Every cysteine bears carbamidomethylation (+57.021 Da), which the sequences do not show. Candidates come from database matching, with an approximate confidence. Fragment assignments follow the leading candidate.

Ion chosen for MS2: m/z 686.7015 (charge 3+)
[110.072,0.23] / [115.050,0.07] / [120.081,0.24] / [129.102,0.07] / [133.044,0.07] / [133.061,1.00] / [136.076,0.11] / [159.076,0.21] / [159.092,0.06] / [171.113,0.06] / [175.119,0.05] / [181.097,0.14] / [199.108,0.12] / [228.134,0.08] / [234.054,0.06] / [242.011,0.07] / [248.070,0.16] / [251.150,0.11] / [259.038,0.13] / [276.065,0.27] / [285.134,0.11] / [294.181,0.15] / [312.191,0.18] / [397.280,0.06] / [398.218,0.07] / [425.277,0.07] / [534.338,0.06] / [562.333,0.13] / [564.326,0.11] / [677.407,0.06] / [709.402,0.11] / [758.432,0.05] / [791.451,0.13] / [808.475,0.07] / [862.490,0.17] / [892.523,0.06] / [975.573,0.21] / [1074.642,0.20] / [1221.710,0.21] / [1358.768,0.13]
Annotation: 564.326: y4, 677.407: y5 +I, 791.451: y6 +N, 862.490: y7 +A, 975.573: y8 +L, 1074.642: y9 +V, 1221.710: y10 +F, 1358.768: y11 +H, 276.065: b2 +DC, 129.102: y1-H2O, 248.070: a2, 294.181: PTI-H2O internal, 312.191: PTI internal, 398.218: IHF internal, 425.277: PTII internal, 562.333: PTIIH internal, 709.402: PTIIHF internal, 110.072: imm. H, 120.081: imm. F, 133.044: imm. C(cam)
Candidate: DCPTIIHFVLANINFRK (99%)
Modifications: only the fixed ones
Elemental formula: C94H148N26O24S
Bonds covered: 9 of 16
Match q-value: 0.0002

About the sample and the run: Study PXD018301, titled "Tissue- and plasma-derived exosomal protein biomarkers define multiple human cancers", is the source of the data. Species in the dataset: Homo sapiens and Mus musculus. Conditions of this sample: strain: Pan02 (pancreatic cancer cell line); material: exosomes from cell culture supernatant; extract: sequential ultracentrifugation, tryptic digest. Digest: trypsin. Fragmentation used: HCD.